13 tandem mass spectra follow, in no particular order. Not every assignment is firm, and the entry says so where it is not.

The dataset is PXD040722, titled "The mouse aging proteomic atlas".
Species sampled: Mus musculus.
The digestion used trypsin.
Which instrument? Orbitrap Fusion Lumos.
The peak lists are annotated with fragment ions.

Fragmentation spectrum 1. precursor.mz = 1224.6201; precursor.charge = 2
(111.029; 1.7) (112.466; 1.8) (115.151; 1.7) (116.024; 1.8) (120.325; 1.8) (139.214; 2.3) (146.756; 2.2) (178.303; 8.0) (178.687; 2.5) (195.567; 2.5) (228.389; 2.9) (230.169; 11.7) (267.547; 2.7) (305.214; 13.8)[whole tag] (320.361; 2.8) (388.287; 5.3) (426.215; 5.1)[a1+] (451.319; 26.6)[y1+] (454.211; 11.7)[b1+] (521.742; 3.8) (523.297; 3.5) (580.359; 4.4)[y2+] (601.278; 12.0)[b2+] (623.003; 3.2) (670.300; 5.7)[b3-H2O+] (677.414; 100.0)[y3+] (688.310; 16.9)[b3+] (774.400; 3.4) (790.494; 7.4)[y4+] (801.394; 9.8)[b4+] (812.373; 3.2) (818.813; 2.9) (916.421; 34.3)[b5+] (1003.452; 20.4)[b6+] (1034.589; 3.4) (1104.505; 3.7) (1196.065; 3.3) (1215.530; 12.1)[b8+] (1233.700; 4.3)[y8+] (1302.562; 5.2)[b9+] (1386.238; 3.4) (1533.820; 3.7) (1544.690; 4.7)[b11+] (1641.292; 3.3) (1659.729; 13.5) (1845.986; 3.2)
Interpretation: [+304.2071]-C[+45.9877]FSIDSPDSLENIPEK[+304.2071] (0.90)

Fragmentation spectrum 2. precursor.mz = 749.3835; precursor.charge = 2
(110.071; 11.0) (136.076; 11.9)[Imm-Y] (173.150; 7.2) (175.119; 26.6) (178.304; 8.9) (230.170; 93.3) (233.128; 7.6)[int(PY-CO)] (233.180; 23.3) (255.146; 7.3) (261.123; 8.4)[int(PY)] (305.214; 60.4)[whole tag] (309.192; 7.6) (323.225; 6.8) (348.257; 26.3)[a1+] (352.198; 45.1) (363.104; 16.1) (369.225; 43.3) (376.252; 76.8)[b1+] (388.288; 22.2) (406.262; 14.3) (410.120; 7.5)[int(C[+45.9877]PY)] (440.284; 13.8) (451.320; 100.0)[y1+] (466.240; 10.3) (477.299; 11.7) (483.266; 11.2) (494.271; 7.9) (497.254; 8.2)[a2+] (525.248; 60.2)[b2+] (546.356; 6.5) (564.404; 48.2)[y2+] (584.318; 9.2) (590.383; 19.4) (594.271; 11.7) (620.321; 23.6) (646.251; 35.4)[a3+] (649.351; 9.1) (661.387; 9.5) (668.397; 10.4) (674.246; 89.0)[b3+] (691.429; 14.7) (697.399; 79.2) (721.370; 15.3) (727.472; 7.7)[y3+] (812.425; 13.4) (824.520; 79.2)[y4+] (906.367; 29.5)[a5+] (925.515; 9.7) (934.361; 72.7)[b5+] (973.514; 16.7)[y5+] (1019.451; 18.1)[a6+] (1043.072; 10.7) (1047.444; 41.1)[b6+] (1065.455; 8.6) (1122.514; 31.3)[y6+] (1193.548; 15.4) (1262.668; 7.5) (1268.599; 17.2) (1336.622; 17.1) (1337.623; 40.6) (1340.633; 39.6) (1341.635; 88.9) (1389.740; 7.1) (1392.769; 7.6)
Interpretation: [+304.2071]-AC[+45.9877]C[+45.9877]PYLK[+304.2071] (0.90)

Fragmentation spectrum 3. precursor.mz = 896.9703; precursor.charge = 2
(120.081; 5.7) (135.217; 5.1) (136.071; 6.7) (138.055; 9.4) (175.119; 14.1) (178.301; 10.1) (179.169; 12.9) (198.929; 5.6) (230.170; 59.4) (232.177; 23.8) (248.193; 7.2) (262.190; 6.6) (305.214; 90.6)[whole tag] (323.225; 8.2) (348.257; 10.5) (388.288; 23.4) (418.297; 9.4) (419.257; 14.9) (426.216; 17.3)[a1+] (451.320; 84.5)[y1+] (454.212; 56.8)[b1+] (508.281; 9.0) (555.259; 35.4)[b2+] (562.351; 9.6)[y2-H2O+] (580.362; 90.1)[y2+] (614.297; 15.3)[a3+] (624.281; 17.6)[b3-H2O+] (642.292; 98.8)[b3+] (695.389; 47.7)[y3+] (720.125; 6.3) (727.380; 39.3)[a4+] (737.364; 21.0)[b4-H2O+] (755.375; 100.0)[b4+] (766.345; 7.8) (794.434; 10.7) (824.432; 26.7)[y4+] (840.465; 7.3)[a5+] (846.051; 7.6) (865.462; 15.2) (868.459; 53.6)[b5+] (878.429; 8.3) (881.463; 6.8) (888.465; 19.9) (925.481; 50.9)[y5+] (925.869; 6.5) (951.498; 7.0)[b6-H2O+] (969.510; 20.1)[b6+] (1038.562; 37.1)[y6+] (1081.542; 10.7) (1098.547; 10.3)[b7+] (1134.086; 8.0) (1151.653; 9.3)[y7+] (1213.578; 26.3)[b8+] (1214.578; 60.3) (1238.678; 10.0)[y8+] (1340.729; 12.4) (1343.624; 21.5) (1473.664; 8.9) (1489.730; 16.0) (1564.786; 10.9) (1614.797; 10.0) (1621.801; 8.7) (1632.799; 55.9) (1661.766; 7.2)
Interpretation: [+304.2071]-C[+45.9877]TSIITEDEK[+304.2071] (0.90)

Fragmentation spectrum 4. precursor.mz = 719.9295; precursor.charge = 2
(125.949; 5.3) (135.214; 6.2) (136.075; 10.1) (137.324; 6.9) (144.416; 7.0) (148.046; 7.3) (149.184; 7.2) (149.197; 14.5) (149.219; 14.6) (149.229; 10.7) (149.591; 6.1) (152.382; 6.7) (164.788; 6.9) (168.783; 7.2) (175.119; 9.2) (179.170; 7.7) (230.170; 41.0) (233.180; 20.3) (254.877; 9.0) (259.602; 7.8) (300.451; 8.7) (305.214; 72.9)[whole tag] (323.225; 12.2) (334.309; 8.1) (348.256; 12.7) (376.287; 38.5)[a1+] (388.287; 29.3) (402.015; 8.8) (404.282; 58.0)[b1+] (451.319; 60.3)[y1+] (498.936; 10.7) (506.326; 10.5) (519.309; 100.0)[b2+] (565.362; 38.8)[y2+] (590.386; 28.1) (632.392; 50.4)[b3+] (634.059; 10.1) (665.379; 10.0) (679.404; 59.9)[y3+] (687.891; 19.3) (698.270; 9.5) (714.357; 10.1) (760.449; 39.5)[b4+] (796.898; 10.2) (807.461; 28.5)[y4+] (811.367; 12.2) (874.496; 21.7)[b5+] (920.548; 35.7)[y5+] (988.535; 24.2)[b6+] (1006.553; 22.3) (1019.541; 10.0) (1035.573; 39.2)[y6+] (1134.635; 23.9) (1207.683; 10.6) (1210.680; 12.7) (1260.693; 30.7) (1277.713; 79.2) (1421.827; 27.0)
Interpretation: (tmtpro)-VDLQNNK(tmtpro) (0.99)
Calculated monoisotopic mass: 1437.8437 Da; Mass error: +0.5 ppm; Intensity explained: 51%; Cleavage: one end was not made by the enzyme

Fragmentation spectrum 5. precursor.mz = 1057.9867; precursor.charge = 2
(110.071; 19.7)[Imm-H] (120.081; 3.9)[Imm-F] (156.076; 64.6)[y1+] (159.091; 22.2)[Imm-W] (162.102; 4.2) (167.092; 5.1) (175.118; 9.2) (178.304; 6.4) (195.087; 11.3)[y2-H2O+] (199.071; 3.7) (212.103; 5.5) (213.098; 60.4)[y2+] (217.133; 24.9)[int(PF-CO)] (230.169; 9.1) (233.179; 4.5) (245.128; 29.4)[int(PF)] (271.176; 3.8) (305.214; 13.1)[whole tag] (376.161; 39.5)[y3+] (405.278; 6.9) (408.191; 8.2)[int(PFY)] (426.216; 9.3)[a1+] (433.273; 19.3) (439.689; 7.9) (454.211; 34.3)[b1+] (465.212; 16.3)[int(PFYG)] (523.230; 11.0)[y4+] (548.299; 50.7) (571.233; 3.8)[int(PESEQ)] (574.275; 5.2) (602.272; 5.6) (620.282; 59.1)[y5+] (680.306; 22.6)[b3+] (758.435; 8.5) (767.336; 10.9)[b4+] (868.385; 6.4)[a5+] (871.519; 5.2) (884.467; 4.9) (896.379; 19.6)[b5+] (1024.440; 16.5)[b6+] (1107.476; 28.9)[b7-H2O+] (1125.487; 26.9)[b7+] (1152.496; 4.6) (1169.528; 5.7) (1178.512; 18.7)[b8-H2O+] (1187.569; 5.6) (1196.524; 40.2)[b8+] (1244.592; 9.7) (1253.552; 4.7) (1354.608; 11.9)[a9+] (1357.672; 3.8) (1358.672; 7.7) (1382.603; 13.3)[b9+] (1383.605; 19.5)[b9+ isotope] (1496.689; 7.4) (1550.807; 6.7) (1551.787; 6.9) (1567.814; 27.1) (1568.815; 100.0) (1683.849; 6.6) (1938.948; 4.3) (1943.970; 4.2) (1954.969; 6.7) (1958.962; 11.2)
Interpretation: [+304.2071]-C[+45.9877]PESEQTAWIPFYGH (0.90)

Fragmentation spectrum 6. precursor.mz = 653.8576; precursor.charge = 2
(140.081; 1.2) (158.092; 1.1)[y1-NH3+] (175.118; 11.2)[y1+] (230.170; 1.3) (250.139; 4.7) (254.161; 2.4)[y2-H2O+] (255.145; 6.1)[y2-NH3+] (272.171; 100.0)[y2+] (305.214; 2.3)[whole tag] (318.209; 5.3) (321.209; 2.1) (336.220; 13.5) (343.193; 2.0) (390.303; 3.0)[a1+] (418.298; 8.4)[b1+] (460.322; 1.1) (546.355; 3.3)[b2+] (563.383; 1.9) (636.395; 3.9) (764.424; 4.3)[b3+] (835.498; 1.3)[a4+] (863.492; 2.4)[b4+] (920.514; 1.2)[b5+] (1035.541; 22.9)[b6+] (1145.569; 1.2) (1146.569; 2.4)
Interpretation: (tmtpro)-IQW(diox)VGDPR (0.90)
Calculated monoisotopic mass: 1305.7002 Da; Mass error: +0.3 ppm; Intensity explained: 81%

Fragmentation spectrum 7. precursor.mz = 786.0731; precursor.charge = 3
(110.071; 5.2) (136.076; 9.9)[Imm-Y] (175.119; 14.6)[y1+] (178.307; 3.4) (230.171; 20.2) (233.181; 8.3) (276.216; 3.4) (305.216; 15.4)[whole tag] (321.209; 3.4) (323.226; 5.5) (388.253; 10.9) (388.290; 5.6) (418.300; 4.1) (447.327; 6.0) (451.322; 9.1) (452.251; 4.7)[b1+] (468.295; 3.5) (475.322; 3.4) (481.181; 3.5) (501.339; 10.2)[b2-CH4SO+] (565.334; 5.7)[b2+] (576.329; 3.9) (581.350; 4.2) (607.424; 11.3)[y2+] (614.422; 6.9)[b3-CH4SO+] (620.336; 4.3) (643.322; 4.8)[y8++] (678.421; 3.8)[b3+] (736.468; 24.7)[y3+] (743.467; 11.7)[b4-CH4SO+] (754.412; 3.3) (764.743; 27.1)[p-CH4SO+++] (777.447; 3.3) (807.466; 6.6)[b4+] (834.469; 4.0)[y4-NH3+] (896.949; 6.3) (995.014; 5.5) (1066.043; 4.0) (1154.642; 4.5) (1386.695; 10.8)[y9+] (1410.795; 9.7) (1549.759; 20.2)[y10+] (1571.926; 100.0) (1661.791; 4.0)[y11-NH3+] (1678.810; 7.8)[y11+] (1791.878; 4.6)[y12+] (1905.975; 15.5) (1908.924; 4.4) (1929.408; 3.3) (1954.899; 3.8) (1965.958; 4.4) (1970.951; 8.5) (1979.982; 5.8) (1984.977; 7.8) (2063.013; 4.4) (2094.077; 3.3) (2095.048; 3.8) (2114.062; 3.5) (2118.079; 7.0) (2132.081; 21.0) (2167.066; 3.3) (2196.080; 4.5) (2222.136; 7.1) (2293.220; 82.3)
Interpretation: (tmtpro)-M(ox)LLEYTD(-h2o)SSYDEK(tmtpro)R (0.40) / (tmtpro)-M(ox)LLEYTDSS(-h2o)YDEK(tmtpro)R (0.20) / (tmtpro)-M(ox)LLEYTDS(-h2o)SYDEK(tmtpro)R (0.20)

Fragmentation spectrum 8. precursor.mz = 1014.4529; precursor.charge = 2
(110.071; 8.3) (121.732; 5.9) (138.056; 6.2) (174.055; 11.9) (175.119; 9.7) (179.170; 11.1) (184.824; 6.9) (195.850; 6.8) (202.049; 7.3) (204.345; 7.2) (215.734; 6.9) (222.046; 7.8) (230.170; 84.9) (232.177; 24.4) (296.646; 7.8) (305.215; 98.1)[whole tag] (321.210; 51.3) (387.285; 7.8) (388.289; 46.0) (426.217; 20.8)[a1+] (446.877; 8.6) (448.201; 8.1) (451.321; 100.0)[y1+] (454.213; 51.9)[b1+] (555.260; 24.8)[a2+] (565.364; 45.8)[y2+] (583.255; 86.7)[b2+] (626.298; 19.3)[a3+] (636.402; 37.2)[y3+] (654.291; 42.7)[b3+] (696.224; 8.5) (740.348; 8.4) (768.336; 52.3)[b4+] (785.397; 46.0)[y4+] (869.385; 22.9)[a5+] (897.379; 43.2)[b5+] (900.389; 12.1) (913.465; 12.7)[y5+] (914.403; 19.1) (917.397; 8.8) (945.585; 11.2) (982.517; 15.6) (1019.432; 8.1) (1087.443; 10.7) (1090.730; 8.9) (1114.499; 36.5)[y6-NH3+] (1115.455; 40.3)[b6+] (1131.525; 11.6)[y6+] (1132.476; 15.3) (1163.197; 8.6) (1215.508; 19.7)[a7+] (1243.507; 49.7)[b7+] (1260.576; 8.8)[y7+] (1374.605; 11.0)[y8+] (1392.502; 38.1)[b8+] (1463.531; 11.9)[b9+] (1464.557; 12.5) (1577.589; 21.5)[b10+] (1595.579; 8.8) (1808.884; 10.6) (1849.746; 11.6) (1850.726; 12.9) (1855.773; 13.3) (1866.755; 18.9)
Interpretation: [+304.2071]-C[+45.9877]EANEW[+31.9898]QC[+45.9877]ANK[+304.2071] (0.40)

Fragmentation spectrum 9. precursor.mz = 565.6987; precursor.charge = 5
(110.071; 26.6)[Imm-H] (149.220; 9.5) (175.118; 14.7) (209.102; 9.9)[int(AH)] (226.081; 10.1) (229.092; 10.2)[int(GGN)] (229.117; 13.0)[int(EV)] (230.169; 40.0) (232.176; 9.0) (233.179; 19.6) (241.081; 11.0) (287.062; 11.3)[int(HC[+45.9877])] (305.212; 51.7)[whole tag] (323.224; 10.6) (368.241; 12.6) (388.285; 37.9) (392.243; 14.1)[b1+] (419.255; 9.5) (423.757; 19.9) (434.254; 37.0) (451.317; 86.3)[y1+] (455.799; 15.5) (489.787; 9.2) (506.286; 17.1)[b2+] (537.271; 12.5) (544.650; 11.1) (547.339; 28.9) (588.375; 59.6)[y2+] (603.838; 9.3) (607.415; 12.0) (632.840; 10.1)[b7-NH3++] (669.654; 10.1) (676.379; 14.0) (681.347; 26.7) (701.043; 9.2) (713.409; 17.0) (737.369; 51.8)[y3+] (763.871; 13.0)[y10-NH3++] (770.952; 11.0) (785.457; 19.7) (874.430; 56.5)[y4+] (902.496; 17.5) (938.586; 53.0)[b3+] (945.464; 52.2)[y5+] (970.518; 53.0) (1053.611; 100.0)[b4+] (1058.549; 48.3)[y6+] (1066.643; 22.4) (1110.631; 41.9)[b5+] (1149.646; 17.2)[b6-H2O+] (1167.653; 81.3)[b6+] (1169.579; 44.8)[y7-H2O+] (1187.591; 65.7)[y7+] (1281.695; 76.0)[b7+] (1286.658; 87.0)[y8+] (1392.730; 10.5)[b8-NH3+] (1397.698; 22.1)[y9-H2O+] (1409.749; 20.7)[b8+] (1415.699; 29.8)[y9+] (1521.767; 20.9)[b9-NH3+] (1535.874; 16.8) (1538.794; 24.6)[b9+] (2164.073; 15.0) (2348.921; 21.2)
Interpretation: [+304.2071]-SNK[+304.2071]N[+0.9840]GGNQEVEIAHC[+45.9877]HK[+304.2071] (0.90)

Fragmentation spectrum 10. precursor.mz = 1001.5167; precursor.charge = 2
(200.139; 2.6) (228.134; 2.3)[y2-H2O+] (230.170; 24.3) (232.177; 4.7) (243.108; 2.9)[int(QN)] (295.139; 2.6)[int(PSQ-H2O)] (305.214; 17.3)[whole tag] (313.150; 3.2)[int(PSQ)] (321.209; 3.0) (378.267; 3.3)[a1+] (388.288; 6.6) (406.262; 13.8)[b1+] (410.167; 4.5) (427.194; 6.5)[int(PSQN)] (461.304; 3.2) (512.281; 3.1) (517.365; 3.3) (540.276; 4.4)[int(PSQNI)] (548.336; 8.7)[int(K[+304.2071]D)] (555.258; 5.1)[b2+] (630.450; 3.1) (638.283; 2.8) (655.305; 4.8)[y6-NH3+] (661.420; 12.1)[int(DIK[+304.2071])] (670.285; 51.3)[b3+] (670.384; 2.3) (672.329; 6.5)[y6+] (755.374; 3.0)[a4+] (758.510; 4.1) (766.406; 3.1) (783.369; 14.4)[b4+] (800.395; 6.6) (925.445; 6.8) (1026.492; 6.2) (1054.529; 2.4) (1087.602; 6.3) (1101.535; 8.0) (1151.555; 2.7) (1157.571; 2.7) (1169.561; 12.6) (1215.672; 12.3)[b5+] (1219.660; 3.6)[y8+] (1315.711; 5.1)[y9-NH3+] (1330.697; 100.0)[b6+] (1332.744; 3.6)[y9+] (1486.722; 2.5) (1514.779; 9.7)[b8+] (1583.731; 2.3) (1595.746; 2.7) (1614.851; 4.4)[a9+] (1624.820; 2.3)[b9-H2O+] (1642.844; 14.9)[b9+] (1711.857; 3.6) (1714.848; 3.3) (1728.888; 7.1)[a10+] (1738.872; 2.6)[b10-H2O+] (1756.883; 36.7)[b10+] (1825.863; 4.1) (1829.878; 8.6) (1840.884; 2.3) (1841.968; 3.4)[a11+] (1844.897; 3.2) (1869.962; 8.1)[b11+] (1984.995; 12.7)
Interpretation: [+304.2071]-TC[+45.9877]DIK[+304.2071]DPSQNIN (0.90)

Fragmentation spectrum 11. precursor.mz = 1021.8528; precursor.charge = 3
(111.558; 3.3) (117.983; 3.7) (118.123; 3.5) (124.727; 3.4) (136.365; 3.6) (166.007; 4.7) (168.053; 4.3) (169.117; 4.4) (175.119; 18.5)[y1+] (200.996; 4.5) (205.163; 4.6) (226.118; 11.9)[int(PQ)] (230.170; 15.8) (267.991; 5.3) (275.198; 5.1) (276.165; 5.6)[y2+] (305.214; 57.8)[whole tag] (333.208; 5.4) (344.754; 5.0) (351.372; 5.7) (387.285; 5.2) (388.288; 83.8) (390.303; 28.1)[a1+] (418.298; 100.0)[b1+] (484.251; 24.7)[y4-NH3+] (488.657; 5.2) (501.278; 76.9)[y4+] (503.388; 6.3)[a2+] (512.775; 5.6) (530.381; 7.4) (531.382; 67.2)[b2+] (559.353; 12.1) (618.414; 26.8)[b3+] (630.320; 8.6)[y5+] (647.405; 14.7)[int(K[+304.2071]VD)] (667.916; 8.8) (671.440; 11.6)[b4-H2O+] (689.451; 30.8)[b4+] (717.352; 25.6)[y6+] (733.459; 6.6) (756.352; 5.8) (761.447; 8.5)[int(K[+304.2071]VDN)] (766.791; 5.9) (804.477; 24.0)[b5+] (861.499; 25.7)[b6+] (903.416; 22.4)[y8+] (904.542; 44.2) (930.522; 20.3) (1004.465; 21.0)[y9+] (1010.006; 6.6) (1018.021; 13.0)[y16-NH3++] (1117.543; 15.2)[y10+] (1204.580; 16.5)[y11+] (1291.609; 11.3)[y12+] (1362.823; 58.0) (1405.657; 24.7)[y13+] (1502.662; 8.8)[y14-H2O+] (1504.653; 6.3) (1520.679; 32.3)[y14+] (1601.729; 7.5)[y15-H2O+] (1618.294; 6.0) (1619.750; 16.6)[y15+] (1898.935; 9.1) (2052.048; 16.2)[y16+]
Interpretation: [+304.2071]-IISAN[+0.9840]GC[+45.9877]K[+304.2071]VDNSSLTGESEPQTR isolated at M+2 (0.90)

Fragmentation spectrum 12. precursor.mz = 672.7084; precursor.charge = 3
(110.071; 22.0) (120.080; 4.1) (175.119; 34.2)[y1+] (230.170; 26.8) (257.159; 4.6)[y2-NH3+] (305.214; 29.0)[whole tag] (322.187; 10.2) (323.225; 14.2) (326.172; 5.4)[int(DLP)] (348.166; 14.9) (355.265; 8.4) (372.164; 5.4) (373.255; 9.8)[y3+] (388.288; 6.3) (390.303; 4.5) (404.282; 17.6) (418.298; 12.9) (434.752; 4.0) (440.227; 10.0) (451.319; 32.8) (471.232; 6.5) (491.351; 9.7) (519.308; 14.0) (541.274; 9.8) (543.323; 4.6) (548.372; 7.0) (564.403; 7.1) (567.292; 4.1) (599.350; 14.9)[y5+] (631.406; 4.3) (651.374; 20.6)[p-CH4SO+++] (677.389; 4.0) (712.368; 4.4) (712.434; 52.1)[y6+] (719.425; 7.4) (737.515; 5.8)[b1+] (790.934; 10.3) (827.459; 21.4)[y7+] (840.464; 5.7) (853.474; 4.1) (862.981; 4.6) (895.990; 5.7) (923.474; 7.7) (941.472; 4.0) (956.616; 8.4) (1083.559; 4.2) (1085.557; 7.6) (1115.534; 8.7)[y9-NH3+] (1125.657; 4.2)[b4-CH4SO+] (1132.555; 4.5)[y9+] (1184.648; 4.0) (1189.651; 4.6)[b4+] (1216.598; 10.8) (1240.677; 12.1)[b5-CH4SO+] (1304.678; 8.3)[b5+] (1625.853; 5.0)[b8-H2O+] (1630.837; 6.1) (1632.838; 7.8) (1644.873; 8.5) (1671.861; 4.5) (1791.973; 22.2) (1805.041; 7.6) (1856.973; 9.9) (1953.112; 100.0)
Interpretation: (tmtpro)-K(tmtpro)M(ox)W(kyn)DDLPEVVR (0.90)
Calculated monoisotopic mass: 2015.1007 Da; Mass error: +1.3 ppm; Intensity explained: 32%

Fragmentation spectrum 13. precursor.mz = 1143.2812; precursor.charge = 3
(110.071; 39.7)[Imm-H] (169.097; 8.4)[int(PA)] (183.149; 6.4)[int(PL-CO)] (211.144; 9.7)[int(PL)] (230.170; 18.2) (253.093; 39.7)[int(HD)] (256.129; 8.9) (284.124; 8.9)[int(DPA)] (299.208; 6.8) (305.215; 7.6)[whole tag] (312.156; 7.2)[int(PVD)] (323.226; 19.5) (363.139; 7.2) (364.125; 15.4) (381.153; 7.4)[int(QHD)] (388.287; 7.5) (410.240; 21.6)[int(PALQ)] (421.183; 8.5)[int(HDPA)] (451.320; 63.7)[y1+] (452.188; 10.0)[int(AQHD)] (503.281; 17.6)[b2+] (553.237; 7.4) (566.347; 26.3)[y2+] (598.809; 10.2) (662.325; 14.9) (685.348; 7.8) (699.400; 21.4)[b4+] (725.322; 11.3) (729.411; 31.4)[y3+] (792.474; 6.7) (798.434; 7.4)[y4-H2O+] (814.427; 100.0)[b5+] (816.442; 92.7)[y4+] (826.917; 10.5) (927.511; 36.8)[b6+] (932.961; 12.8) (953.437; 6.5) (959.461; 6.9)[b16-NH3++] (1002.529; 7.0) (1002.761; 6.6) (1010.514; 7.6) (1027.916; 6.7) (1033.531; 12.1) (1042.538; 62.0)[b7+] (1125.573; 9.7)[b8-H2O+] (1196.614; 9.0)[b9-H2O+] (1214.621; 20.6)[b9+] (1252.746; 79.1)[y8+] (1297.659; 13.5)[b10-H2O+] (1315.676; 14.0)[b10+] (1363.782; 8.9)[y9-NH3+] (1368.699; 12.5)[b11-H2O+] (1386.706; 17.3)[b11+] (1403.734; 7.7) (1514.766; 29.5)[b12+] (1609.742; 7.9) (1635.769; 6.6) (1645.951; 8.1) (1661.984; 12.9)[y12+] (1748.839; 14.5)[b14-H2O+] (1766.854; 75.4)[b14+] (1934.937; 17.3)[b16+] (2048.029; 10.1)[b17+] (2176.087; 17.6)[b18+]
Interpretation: (tmtpro)-Q(-nh3)SPVDIDTATAQHDPALQPLLISYDK(tmtpro) (0.75)